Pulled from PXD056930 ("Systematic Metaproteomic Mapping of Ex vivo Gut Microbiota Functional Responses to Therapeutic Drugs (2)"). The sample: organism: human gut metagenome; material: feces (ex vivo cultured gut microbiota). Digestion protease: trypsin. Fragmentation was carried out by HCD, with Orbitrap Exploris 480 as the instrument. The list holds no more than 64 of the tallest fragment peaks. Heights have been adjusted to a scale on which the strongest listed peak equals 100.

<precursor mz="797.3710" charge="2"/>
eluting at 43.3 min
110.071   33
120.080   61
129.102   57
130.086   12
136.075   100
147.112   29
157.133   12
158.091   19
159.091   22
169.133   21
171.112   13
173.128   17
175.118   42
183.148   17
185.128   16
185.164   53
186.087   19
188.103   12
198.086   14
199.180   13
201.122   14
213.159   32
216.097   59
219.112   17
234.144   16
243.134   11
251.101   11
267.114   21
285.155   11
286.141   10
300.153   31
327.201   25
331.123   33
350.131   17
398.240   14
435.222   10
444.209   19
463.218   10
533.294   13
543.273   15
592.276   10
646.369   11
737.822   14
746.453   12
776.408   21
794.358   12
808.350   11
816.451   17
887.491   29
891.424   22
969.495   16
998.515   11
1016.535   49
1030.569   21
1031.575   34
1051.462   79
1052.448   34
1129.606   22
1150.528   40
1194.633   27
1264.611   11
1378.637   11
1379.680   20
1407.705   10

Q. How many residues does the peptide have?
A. It contains 14 residues.

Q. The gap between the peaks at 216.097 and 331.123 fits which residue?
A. Here the gap is 115.026, a match for aspartate (D) with its residue mass of 115.027.

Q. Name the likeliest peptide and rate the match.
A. {"NTDLVC(cam)DAINTAMR": "99%"}

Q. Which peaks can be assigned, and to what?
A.
1051.462: y9
216.097: b2
175.118: y1
1150.528: y10
331.123: b3
300.153: int DAI
891.424: y8
776.408: y7
444.209: b4
158.091: y1-NH3
543.273: b5
198.086: b2-H2O
188.103: a2
1378.637: y12
592.276: y5

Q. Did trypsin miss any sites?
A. No, none.

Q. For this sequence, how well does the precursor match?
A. Compared with the calculated m/z (797.3716), the error amounts to -0.8 ppm.

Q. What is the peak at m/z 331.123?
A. m/z: 331.123 | Ion: b3 | Description: the first 3 residues (NTD), charge 1+

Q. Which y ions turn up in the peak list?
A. y1, y5, y7, y8, y9, y10 and y12.